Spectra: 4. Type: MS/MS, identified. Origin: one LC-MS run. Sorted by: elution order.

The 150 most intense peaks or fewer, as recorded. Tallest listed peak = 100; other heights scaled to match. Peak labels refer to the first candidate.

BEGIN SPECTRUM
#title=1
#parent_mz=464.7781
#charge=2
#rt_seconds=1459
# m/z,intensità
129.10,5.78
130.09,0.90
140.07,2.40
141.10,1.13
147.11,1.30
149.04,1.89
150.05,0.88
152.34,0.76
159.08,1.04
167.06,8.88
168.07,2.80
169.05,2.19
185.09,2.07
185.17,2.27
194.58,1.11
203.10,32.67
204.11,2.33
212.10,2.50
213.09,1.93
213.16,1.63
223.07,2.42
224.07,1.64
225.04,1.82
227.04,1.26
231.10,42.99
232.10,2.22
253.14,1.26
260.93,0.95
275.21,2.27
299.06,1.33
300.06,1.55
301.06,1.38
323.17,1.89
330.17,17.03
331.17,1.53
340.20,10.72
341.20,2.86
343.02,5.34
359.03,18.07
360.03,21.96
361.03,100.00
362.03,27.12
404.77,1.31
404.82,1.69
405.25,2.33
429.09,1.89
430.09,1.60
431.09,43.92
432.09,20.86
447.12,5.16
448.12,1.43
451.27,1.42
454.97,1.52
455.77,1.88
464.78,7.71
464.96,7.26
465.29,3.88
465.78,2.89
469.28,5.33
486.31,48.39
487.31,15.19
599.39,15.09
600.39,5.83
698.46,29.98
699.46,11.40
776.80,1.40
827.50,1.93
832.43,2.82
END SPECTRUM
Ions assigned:
- y_1 +K, 147.11
- y_2 +K, 275.21
- y_4 +PN, 486.31
- y_5 +I, 599.39
- y_6 +V, 698.46
- y_7 +E, 827.50
- b_2 +TE, 231.10
- b_3 +V, 330.17
- y_1-H2O, 129.10
- y_1-NH3, 130.09
- y_4-NH3, 469.28
- y_7-H2O^2, 405.25
- b_2-H2O, 213.09
- a_2, 203.10
- p-H2O^2, 455.77
- p^2, 464.78
- VI-CO internal, 185.17
- PN internal, 212.10
- VI internal, 213.16
- PNK internal, 340.20
- a_2 M+1, 204.11
- b_2 M+1, 232.10
- b_3 M+1, 331.17
- PNK internal M+1, 341.20
- y_4 M+1, 487.31
- y_5 M+1, 600.39
- y_6 M+1, 699.46
Rank 1: TEVIPNKK (confident, 99%)

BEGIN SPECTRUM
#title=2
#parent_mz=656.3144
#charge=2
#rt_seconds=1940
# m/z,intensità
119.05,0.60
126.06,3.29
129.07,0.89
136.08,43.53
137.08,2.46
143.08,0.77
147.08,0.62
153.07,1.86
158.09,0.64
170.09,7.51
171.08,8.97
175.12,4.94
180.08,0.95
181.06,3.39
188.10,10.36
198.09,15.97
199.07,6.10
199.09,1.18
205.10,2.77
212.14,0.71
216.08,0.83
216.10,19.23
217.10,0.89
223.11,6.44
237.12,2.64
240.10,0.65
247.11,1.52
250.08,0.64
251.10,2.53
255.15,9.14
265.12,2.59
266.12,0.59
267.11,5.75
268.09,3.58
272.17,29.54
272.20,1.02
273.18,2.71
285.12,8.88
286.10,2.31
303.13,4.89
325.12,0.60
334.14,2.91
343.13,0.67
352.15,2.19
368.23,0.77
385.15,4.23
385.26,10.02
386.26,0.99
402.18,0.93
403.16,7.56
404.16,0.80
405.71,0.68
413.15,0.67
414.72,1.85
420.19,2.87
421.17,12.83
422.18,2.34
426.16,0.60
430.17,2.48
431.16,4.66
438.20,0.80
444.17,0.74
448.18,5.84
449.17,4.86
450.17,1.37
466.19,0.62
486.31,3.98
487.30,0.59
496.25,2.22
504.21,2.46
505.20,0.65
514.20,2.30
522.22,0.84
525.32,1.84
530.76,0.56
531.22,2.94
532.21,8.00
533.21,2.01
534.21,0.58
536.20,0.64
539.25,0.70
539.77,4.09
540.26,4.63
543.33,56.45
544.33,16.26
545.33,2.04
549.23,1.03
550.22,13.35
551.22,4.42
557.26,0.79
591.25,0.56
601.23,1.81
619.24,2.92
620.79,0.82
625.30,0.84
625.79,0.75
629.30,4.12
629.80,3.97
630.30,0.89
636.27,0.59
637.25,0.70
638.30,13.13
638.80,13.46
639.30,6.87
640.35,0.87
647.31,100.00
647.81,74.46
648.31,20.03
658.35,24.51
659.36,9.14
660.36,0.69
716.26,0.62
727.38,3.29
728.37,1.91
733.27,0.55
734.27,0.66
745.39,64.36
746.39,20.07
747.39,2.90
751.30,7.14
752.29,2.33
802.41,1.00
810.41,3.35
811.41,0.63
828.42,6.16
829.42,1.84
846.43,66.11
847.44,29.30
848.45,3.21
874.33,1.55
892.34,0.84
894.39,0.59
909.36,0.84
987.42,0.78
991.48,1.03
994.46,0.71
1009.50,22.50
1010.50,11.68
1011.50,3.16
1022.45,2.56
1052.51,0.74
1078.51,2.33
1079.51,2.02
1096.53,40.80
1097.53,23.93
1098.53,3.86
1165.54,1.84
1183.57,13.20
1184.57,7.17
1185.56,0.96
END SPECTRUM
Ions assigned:
- y_1 +R, 175.12
- y_2 +P, 272.17
- y_3 +L, 385.26
- y_4 +T, 486.31
- y_5 +G, 543.33
- y_6 +N[Deamidated], 658.35
- y_7 +S, 745.39
- y_8 +T, 846.43
- y_9 +Y, 1009.50
- y_10 +S, 1096.53
- y_11 +S, 1183.57
- b_2 +QS, 216.10
- b_3 +S, 303.13
- b_4 +Y, 466.19
- y_1-NH3, 158.09
- y_2-NH3, 255.15
- y_3-NH3, 368.23
- y_5-H2O, 525.32
- y_6-H2O, 640.35
- y_7-H2O, 727.38
- y_8-H2O, 828.42
- y_8-H2O^2, 414.72
- y_9-H2O, 991.48
- y_9-H2O^2, 496.25
- y_10-H2O, 1078.51
- y_10-H2O^2, 539.77
- y_11-H2O, 1165.54
- b_2-H2O, 198.09
- b_2-NH3, 199.07
- b_3-H2O, 285.12
- b_3-NH3, 286.10
- b_4-H2O, 448.18
- b_4-NH3, 449.17
- b_5-H2O, 549.23
- b_5-NH3, 550.22
- b_6-NH3, 637.25
- b_7-H2O, 751.30
- b_9-H2O, 909.36
- b_10-H2O, 1022.45
- a_2, 188.10
- a_4, 438.20
- p-H2O^2, 647.31
- SY-CO internal, 223.11
- YT-CO internal, 237.12
- YT-H2O internal, 247.11
- SY internal, 251.10
- YT internal, 265.12
- SYT-H2O internal, 334.14
- SYT internal, 352.15
- imm Y, 136.08
- imm Y M+1, 137.08
- b_2 M+1, 217.10
- YT internal M+1, 266.12
- y_2 M+1, 273.18
- y_3 M+1, 386.26
- b_4-NH3 M+1, 450.17
- y_4 M+1, 487.30
- y_10-H2O^2 M+1, 540.26
- y_5 M+1, 544.33
- y_5 M+2, 545.33
- b_5-NH3 M+1, 551.22
- p-H2O^2 M+1, 647.81
- p-H2O^2 M+2, 648.31
- y_6 M+1, 659.36
- y_6 M+2, 660.36
- y_7 M+1, 746.39
- y_7 M+2, 747.39
- b_7-H2O M+1, 752.29
- y_8-H2O M+1, 829.42
- y_8 M+1, 847.44
- y_8 M+2, 848.45
- y_9 M+1, 1010.50
- y_9 M+2, 1011.50
- y_10-H2O M+1, 1079.51
- y_10 M+1, 1097.53
- y_10 M+2, 1098.53
- y_11 M+1, 1184.57
Rank 1: QSSYTSN[Deamidated]GTLPR (confident, 99%)

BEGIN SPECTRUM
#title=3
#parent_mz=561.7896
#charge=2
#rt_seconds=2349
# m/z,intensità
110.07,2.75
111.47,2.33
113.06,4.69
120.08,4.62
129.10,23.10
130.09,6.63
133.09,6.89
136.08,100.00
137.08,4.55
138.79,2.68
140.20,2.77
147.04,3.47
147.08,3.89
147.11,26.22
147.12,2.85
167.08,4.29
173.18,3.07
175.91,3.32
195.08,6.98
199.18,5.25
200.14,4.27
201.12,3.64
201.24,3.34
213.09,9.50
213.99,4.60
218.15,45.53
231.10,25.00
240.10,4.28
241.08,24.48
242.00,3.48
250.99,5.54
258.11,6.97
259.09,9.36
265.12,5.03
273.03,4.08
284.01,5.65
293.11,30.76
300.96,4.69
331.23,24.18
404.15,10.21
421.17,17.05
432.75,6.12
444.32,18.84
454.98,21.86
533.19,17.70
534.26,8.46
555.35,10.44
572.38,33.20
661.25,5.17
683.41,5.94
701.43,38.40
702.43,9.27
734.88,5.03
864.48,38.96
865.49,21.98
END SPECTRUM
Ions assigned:
- y_1 +K, 147.11
- y_2 +A, 218.15
- y_3 +I, 331.23
- y_4 +L, 444.32
- y_5 +Q, 572.38
- y_6 +E, 701.43
- y_7 +Y, 864.48
- y_7^2, 432.75
- b_2 +Q[Deamidated]E, 259.09
- y_1-H2O, 129.10
- y_1-NH3, 130.09
- y_2-H2O, 200.14
- y_2-NH3, 201.12
- y_5-NH3, 555.35
- y_6-H2O, 683.41
- b_2-H2O, 241.08
- b_3-H2O, 404.15
- b_4-H2O, 533.19
- b_5-H2O, 661.25
- a_2, 231.10
- EQ-H2O internal, 240.10
- EQ internal, 258.11
- EY-CO internal, 265.12
- EY internal, 293.11
- YEQ internal, 421.17
- YEQL internal, 534.26
- imm Y, 136.08
- imm Y M+1, 137.08
- y_6 M+1, 702.43
- y_7 M+1, 865.49
Rank 1: Q[Deamidated]EYEQLIAK (confident, 98%)

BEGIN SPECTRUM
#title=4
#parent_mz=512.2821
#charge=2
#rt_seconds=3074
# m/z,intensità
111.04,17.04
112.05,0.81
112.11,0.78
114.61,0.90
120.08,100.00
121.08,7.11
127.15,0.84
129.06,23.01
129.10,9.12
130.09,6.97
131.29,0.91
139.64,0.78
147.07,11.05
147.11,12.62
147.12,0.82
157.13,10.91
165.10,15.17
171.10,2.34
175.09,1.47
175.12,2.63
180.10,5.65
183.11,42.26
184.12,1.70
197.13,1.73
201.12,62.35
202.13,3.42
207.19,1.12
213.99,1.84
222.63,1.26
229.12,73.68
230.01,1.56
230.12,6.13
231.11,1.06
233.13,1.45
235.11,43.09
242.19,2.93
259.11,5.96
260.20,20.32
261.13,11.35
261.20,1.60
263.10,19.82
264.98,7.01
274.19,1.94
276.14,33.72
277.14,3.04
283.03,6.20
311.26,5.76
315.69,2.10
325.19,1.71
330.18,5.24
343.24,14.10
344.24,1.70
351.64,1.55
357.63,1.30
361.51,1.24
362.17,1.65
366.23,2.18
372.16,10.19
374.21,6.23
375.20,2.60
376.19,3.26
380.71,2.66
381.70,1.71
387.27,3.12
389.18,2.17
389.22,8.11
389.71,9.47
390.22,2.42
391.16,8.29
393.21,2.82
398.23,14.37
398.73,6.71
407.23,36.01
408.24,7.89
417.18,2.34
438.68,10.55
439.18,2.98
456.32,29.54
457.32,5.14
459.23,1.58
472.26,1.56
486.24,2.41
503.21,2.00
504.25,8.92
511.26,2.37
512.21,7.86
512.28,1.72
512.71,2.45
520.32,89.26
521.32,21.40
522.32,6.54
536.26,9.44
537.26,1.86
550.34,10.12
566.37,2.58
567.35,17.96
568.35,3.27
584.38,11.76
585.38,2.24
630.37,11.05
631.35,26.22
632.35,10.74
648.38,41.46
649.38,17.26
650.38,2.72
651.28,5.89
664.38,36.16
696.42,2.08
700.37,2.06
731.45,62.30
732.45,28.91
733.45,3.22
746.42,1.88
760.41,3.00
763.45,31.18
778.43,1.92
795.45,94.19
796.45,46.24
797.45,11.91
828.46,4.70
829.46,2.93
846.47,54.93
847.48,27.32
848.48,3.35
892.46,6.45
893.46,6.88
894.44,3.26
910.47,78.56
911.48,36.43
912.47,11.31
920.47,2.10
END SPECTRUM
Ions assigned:
- y_1 +K, 147.11
- y_2 +L, 260.20
- y_3 +M[Oxidation], 407.23
- y_4 +L, 520.32
- y_5 +Q, 648.38
- y_6 +F, 795.45
- y_6^2, 398.23
- y_7 +D, 910.47
- b_2 +LD, 229.12
- b_3 +F, 376.19
- b_4 +Q, 504.25
- y_1-H2O, 129.10
- y_1-NH3, 130.09
- y_2-H2O, 242.19
- y_3-CH4SO, 343.24
- y_3-H2O, 389.22
- y_4-CH4SO, 456.32
- y_5-CH4SO, 584.38
- y_5-NH3, 631.35
- y_6-CH4SO, 731.45
- y_6-CH4SO^2, 366.23
- y_6-NH3^2, 389.71
- y_7-CH4SO, 846.47
- y_7-H2O, 892.46
- b_4-H2O, 486.24
- a_2, 201.12
- LM[Oxidation]-CO internal, 233.13
- DF-CO internal, 235.11
- LM[Oxidation] internal, 261.13
- DF internal, 263.10
- FQ internal, 276.14
- LM[Oxidation]L internal, 374.21
- DFQ internal, 391.16
- FQLM[Oxidation] internal, 536.26
- imm F, 120.08
- imm F M+1, 121.08
- a_2 M+1, 202.13
- b_2 M+1, 230.12
- y_2 M+1, 261.20
- FQ internal M+1, 277.14
- y_3-CH4SO M+1, 344.24
- y_6-NH3^2 M+1, 390.22
- y_6^2 M+1, 398.73
- y_3 M+1, 408.24
- y_4-CH4SO M+1, 457.32
- y_4 M+1, 521.32
- y_4 M+2, 522.32
- FQLM[Oxidation] internal M+1, 537.26
- y_5-CH4SO M+1, 585.38
- y_5-NH3 M+1, 632.35
- y_5 M+1, 649.38
- y_6-CH4SO M+1, 732.45
- y_6-CH4SO M+2, 733.45
- y_6 M+1, 796.45
- y_6 M+2, 797.45
- y_7-CH4SO M+1, 847.48
- y_7-CH4SO M+2, 848.48
- y_7-H2O M+1, 893.46
- y_7 M+1, 911.48
- y_7 M+2, 912.47
Rank 1: LDFQLM[Oxidation]LK (confident, 99%)

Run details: The sample derives from Homo sapiens. Proteolysis: trypsin. The technique used to fragment the peptides was HCD.